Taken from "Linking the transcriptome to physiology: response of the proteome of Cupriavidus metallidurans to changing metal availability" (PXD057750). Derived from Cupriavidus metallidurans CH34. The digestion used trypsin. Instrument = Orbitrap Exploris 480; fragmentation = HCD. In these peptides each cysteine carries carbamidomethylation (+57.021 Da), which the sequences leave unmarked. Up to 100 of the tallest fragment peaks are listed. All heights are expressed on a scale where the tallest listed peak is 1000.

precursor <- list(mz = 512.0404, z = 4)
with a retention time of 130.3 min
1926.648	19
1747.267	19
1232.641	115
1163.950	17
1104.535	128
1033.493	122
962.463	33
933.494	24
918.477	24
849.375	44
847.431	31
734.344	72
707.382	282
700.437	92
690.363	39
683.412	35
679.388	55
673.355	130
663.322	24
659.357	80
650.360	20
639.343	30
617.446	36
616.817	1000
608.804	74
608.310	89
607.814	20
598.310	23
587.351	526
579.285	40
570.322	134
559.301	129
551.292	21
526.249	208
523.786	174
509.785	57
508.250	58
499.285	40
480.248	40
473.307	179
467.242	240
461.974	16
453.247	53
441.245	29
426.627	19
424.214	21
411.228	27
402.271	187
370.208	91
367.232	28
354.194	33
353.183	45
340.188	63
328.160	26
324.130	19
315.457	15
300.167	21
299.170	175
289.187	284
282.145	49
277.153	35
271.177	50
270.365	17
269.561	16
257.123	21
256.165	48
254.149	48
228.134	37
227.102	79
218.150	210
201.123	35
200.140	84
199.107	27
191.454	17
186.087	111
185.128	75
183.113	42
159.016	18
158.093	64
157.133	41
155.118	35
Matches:
- KAALDAHPELADLLNALAAK: high, 99%
Modifications: none | Monoisotopic mass: 2044.1317 Da | Mass error: +0.4 ppm | Species: Cupriavidus metallidurans | Precursor neutral mass: 2044.132 Da
Interpreted peaks:
ion	m/z
internal AL-CO	157.13
internal NA-CO	158.09
b2-NH3	183.11
internal AL	185.13
internal NA	186.09
internal PE-CO	199.11
b2	200.14
y2-NH3	201.12
y2	218.15
internal PE	227.10
internal LN	228.13
b3-NH3	254.15
internal AAL	256.17
b3	271.18
b6-NH3(2+)	277.15
y3	289.19
internal LNA	299.17
internal DAH	324.13
internal PEL	340.19
b7(2+)	354.19
b4-NH3	367.23
internal NALA	370.21
y4	402.27
b9(2+)	467.24
y5	473.31
b5	499.29
b10(2+)	523.79
internal PELAD	526.25
b11(2+)	559.30
b6	570.32
y6	587.35
b12-H2O(2+)	607.81
b12-NH3(2+)	608.31
b12(2+)	616.82
b13(2+)	673.36
a7	679.39
y7-NH3	683.41
b7-NH3	690.36
y7	700.44
b7	707.38
b12	1232.64